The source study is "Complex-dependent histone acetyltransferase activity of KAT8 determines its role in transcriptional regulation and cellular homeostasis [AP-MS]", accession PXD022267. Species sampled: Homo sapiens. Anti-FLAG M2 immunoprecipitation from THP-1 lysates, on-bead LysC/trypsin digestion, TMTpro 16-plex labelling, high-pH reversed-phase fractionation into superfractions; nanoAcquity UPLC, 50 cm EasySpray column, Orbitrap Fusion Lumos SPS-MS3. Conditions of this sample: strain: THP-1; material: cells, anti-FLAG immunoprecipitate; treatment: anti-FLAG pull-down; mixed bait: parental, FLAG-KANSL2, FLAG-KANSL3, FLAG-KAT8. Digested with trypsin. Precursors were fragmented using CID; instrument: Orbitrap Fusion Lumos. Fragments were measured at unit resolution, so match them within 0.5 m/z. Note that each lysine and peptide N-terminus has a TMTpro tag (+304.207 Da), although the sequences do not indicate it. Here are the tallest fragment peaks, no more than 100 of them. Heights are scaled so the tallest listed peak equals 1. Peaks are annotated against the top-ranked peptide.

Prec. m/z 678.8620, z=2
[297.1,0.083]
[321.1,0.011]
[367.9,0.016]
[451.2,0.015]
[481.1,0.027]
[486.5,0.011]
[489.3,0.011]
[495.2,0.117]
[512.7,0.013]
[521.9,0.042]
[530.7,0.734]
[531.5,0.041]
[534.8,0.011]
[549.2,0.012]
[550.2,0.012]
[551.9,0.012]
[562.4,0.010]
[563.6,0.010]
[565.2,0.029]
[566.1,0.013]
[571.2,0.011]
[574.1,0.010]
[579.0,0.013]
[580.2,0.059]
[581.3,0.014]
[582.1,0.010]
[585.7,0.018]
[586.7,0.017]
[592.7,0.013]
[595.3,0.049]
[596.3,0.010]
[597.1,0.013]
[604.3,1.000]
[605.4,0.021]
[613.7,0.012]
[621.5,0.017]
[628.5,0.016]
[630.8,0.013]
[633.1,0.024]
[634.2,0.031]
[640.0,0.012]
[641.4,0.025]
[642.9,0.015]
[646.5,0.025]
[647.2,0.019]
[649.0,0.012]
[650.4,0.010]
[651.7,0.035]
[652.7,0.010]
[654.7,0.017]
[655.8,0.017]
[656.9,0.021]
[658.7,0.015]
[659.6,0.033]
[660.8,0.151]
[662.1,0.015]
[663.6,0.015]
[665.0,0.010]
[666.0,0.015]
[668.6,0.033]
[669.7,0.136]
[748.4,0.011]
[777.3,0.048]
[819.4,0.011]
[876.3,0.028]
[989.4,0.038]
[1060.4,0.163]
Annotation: 297.1 (y2 +FM) | 481.1 (y4 +LA) | 777.3 (y7 +PAQ) | 580.2 (b3 +SST) | 876.3 (b6 +PAQ) | 989.4 (b7 +L) | 1060.4 (b8 +A) | 669.7 (parent-18^2) | 581.3 (b3 13C)
Call: SSTPAQLAFM
How sure: 75%